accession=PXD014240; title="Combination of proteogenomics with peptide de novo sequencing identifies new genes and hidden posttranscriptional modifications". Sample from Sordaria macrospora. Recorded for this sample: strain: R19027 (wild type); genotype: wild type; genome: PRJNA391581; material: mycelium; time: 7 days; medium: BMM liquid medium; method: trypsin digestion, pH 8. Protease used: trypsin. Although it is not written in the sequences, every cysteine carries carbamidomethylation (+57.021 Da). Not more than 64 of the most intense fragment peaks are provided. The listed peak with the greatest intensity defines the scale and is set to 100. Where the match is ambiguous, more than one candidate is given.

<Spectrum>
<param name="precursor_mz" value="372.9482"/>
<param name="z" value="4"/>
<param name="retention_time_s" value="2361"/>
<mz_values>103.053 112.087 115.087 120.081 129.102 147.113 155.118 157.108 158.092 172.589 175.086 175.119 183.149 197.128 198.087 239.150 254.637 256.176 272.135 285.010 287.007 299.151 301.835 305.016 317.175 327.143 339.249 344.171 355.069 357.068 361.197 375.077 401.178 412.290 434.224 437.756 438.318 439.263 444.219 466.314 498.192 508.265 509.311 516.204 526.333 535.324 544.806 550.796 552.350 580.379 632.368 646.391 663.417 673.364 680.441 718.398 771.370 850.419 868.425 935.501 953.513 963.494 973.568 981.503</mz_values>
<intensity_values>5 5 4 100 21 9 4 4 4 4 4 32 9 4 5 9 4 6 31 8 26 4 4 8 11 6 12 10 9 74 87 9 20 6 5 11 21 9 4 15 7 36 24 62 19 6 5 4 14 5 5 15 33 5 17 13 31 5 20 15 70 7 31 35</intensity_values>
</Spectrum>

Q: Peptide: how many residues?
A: 11 residues.

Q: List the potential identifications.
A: {"RDEDVRPIFWR": "high"}

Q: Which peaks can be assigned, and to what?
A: immonium F 120.081, y2 361.197, a8 953.513, b4 516.204, y3 508.265, b8 981.503, y1 175.119, y7 973.568, b2 272.135, b6 771.370, b7 868.425, b3 401.178, internal VRPI 466.314, y5 718.398, y6 2+ 437.756, y2-NH3 344.171, b8-H2O 963.494, b4-H2O 498.192, internal VR 256.176, y8 2+ 544.806, immonium R-NH3 112.087, b7-H2O 850.419, y1-H2O 157.108, y3 2+ 254.637, y1-NH3 158.092, y2-NH3 2+ 172.589